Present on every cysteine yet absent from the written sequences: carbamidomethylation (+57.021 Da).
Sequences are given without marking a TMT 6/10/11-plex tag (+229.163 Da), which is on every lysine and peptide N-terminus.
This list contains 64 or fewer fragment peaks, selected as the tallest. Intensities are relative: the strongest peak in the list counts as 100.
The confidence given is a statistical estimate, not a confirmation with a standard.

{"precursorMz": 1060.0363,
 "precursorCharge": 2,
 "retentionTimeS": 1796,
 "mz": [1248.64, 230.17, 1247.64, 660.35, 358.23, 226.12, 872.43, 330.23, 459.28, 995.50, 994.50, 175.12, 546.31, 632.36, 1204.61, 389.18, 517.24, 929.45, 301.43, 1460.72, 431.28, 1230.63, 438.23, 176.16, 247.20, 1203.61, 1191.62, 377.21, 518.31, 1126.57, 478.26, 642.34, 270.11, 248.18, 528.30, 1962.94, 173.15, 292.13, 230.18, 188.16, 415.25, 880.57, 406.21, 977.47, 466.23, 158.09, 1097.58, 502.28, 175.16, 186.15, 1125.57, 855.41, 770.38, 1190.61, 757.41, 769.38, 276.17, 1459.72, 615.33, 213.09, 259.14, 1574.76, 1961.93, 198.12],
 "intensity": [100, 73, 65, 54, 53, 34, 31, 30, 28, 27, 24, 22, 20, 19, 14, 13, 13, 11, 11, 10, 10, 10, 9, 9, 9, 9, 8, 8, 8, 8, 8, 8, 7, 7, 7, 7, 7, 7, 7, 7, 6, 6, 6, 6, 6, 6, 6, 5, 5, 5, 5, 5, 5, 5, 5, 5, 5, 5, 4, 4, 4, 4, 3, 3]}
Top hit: QTSNPN[Deamidated]GPVPQYQTTTR
Confidence: 99%
PTMs: deamidation on N6
Formula: C87[13C]4H144N25[15N]O32
Precursor error: +1.7 ppm
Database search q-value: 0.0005
Source protein: Plakophilin-4 (Pkp4, Q68FH0)
Organism: Mus musculus
Residues the ladder does not order: P8-V9, P10-Q11, Y12-Q13
Fragment annotation: 230.17 cleaved tag, 1247.64 y11, 660.35 b4, 358.23 b1, 226.12 int(PQ), 872.43 b6, 330.23 a1, 459.28 b2, 995.50 y8 iso1, 994.50 y8, 175.12 y1, 546.31 b3, 632.36 a4, 1204.61 b10-H2O, 389.18 int(PQY), 517.24 int(PQYQ), 929.45 b7, 431.28 a2, 377.21 y3, 518.31 a3, 478.26 y4, 642.34 b4-H2O, 270.11 int(PN[Deamidated]G), 528.30 b3-H2O, 292.13 int(QY), 977.47 y8-NH3, 466.23 int(PN[Deamidated]GPV), 158.09 y1-NH3, 1097.58 a9, 1125.57 b9, 855.41 b6-NH3, 1190.61 y10, 757.41 b5, 769.38 y6, 276.17 y2, 1459.72 y13, 213.09 int(PN[Deamidated]), 259.14 y2-NH3, 198.12 int(PQ-CO)

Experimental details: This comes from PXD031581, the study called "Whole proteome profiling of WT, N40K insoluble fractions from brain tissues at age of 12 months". Organism(s): Mus musculus. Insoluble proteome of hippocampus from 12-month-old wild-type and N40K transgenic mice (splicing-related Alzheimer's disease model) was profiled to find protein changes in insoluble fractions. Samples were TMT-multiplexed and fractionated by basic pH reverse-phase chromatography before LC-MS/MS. Sample details: run type: fraction series; material: hippocampus; time: 12 months of age; extract: RIPA-insoluble fraction (8 M urea, 2% SDS); tmt mix: wild type and N40K transgenic; fraction: 25. The protease used was trypsin. Spectra from Q Exactive HF, fragmentation method HCD.